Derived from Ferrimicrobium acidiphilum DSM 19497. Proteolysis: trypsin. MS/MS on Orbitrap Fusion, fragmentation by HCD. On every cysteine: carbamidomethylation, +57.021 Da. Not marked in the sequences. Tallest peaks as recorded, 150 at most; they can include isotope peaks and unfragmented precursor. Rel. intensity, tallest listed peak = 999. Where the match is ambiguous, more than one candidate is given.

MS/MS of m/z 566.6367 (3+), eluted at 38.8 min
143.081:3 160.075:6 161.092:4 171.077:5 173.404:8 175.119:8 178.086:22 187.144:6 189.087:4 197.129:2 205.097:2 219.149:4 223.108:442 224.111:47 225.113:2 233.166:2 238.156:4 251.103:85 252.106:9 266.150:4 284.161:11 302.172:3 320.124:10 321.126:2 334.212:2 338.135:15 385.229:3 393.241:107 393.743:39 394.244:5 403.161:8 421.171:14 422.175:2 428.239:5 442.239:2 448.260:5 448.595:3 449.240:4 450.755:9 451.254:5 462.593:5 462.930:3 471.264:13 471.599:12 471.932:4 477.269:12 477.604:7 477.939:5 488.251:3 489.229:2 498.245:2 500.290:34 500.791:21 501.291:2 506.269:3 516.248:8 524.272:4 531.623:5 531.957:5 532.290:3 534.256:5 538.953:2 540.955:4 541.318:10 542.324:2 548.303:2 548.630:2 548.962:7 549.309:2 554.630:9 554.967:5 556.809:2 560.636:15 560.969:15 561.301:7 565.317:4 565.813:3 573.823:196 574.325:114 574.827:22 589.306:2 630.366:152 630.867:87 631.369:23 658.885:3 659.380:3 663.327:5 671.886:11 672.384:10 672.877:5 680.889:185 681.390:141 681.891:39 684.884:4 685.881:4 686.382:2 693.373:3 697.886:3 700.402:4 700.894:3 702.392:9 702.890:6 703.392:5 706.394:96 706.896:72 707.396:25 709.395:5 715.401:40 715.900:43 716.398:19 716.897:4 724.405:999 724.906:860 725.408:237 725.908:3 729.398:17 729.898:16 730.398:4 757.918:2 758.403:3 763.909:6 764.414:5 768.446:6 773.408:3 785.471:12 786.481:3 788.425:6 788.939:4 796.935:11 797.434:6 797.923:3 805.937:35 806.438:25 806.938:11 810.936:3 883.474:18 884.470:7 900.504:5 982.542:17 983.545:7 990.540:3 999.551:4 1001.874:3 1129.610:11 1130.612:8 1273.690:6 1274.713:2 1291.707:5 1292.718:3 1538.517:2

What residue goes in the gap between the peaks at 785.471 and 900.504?
The residue mass of aspartate (D) is 115.027, which matches the gap of 115.033.

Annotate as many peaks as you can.
161.092	internal ST-CO
171.077	internal ST-H2O
175.119	y(1)
189.087	internal ST
223.108	a(2)
224.111	a(2) 13C
225.113	a(2) 13C2
251.103	b(2)
252.106	b(2) 13C
284.161	internal STL-H2O
302.172	internal STL
320.124	b(3)-H2O
321.126	b(3)-H2O 13C
338.135	b(3)
393.241	y(6)²⁺
393.743	y(6)²⁺ 13C
394.244	y(6)²⁺ 13C2
421.171	b(4)-H2O
422.175	b(4)-H2O 13C
428.239	y(3)-NH3
442.239	y(7)-NH3²⁺
449.240	internal STLF
450.755	y(7)²⁺
451.254	y(7)²⁺ 13C
500.290	y(8)²⁺
500.791	y(8)²⁺ 13C
501.291	y(8)²⁺ 13C2
534.256	b(5)-H2O
541.318	y(4)-NH3
542.324	y(4)-NH3 13C
560.636	p-H2O³⁺
560.969	p-H2O³⁺ 13C
561.301	p-H2O³⁺ 13C2
573.823	y(9)²⁺
574.325	y(9)²⁺ 13C
574.827	y(9)²⁺ 13C2
630.366	y(10)²⁺
630.867	y(10)²⁺ 13C
631.369	y(10)²⁺ 13C2
671.886	y(11)-H2O²⁺
672.384	y(11)-H2O²⁺ 13C
680.889	y(11)²⁺
681.390	y(11)²⁺ 13C
681.891	y(11)²⁺ 13C2
715.401	y(12)-H2O²⁺
715.900	y(12)-H2O²⁺ 13C
716.398	y(12)-H2O²⁺ 13C2
716.897	y(12)-H2O²⁺ 13C3
724.405	y(12)²⁺
724.906	y(12)²⁺ 13C
725.408	y(12)²⁺ 13C2
725.908	y(12)²⁺ 13C3
768.446	y(6)-NH3
785.471	y(6)
786.481	y(6) 13C
796.935	y(13)-H2O²⁺
797.434	y(13)-H2O²⁺ 13C
805.937	y(13)²⁺
806.438	y(13)²⁺ 13C
806.938	y(13)²⁺ 13C2
883.474	y(7)-NH3
884.470	y(7)-NH3 13C
900.504	y(7)
982.542	y(8)-NH3
983.545	y(8)-NH3 13C
1129.610	y(9)-NH3
1130.612	y(9)-NH3 13C

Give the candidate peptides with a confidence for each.
SYSTLFVDNILNRR
Assignment confidence: near certain

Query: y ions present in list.
y1, y6, y7, y8, y9, y10, y11, y12 and y13.

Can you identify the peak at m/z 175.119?
Peak m/z 175.119 -> y(1): the last residue (R), charge 1+.

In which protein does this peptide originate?
Foldase protein PrsA (prsA, A0A0D8FUV8), residues 70 to 83.

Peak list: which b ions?
b2 and b3.